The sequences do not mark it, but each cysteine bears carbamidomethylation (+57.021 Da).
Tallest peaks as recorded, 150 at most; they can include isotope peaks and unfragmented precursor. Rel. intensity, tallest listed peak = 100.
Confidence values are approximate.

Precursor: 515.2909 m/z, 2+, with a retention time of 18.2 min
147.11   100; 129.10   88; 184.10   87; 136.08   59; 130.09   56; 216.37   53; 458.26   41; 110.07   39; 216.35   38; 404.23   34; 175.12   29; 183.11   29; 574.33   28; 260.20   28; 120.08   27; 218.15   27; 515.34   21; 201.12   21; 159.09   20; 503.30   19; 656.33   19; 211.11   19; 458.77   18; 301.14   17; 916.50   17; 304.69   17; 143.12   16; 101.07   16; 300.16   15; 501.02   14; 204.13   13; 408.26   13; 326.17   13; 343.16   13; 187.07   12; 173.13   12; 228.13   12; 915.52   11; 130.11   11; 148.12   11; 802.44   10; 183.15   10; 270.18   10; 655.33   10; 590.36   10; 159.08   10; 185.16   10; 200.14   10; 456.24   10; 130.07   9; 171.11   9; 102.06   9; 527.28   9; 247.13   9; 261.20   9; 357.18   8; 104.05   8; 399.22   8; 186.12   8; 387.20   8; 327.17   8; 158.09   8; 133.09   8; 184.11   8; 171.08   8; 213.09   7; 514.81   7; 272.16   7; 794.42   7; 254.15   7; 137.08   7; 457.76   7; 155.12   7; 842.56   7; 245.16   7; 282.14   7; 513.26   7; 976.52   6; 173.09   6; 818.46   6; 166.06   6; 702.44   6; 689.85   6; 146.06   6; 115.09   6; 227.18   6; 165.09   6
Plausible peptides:
1. LNK[+100.0160]AVWAK | 99%
Molecular formula: C48H76N12O13
Monoisotopic mass: 1028.5655 Da
Share of listed intensity explained: 35%
Bond coverage: 7 of 7
Protein match: Large ribosomal subunit protein eL31 (Rpl31, P62900)
Taxon: Mus musculus
Order not fixed by the main ion series: none
Matched peaks:
147.11 → y1
129.10 → y1-H2O
130.09 → y1-NH3
404.23 → y3
574.33 → y5
218.15 → y2
201.12 → y2-NH3
159.09 → imm W
503.30 → y4
211.11 → b2-NH3
916.50 → y7
228.13 → b2
130.11 → y1-H2O isotope
148.12 → y1 isotope
802.44 → y6
200.14 → a2
456.24 → b3
527.28 → b4
399.22 → int. K[+100.0160]AV
387.20 → y3-NH3
794.42 → b6-H2O
513.26 → int. NK[+100.0160]AV

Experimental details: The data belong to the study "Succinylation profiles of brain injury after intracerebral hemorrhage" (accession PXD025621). Species: Mus musculus. Experimental condition: strain: C57BL/6; material: brain tissue; treatment: sham (saline injection); time: 3 days after surgery; extract: succinyllysine-enriched peptides. The peptides result from digestion with trypsin. Instrument used: Q Exactive HF. Fragmentation used: HCD.